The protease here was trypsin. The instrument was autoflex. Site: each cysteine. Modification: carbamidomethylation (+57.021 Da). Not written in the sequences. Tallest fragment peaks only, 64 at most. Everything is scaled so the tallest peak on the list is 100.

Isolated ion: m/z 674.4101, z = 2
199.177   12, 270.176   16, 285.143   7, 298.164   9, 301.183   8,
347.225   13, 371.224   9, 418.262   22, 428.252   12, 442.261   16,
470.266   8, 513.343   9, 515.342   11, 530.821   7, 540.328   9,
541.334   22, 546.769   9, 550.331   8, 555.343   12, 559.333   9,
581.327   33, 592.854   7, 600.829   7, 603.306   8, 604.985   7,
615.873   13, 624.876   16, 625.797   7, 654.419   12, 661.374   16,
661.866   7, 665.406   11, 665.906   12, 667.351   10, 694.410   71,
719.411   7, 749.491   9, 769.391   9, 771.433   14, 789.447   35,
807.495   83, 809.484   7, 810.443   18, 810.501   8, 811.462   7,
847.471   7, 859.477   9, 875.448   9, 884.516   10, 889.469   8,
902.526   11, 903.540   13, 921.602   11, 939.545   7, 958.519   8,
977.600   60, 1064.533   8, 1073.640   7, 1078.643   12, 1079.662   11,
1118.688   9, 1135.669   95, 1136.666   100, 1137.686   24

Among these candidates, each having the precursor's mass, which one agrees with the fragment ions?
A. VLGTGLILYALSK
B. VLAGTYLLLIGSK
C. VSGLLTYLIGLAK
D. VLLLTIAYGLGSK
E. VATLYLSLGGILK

It's A: VLGTGLILYALSK. b and y ions with a match: 14 for A, 3 for B, 1 for C, 2 for D and 1 for E.

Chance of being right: 99%
Annotated peaks: 1136.666: y(11) isotope; 1135.669: y(11); 807.495: y(7); 694.410: y(6); 977.600: y(9); 581.327: y(5); 541.334: b(6); 418.262: y(4); 270.176: b(3); 624.876: y(12)^2+; 615.873: y(12)-18^2+; 347.225: y(3); 903.540: y(8)-17; 665.906: precursor-17^2+; 428.252: b(5); 654.419: b(7); 1078.643: y(10); 665.406: precursor-18^2+; 371.224: b(4); 559.333: y(11)-18^2+; 749.491: b(8)-18; 530.821: y(10)-18^2+